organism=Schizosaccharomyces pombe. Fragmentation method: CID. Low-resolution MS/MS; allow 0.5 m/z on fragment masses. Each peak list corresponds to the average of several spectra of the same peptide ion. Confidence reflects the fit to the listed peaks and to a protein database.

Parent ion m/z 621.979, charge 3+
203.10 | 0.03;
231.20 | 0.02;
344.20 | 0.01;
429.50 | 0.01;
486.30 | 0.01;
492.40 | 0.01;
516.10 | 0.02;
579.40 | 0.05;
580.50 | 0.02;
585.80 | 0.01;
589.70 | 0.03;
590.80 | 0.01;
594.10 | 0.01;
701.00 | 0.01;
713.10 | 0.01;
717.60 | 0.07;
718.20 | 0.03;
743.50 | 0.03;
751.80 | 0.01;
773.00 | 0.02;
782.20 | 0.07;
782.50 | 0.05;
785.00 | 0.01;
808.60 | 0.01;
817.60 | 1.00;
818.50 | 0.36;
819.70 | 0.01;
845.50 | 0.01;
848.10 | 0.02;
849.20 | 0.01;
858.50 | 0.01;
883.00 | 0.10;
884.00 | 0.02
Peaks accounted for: a2 203.10; b2 231.20; y9²⁺ 579.40; y11²⁺ 717.60; y6 743.50; y12²⁺ 782.20; y13²⁺ 817.60; y14²⁺ 883.00
Proposed sequence: VMAEYIWIDGFNHLR
ID confidence: very strong
Formula: C87H126N22O22S | Theoretical neutral mass: 1862.9138 Da | Protein's organism: Schizosaccharomyces pombe